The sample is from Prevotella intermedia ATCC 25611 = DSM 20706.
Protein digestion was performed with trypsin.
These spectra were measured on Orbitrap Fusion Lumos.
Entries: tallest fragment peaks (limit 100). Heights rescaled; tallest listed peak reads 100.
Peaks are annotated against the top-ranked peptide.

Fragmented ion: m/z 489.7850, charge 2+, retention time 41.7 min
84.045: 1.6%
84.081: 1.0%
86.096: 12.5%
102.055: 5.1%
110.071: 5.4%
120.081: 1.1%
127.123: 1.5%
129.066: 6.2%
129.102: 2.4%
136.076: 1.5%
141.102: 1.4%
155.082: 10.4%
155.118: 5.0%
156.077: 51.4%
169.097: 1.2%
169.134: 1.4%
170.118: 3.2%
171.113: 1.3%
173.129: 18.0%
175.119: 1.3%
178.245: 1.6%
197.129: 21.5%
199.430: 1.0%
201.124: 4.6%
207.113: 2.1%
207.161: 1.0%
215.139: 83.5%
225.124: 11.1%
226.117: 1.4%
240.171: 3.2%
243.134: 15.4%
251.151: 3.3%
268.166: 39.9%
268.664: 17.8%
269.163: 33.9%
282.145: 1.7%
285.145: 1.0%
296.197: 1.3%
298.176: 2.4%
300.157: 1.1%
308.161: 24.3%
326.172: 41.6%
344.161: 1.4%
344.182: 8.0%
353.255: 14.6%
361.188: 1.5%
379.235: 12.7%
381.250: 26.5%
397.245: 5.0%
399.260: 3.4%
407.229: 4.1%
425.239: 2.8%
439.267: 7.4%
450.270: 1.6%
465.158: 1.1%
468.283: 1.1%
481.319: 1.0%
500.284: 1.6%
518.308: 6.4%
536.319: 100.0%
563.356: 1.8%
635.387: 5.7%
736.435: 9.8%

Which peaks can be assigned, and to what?
  84.045 immonium E-H2O
  86.096 immonium L/I
  102.055 a1
  110.071 immonium H
  155.082 internal PG
  156.077 y1
  169.134 internal VP-CO
  171.113 internal GI
  173.129 internal TV-CO
  197.129 internal VP
  201.124 internal TV
  215.139 a2
  225.124 b2-H2O
  243.134 b2
  251.151 y2-H2O
  268.166 internal PGI
  268.664 y5++
  269.163 y2
  298.176 internal TVP
  326.172 b3-H2O
  344.182 b3
  381.250 internal PGIL
  425.239 b4-H2O
  439.267 y4
  536.319 y5
  635.387 y6
  736.435 y7

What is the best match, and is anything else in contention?
EITVPGILH (0.99)

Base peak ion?
Ion: y5. m/z: 536.319. Corresponds to the last 5 residues (PGILH), charge 1+.

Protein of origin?
Phage tail protein (CTM59_10840, A0A2M8TIH2), residues 78 to 86 (not unique: other genes encoding it, 13).

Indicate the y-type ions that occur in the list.
y1, y2, y4, y5, y6 and y7.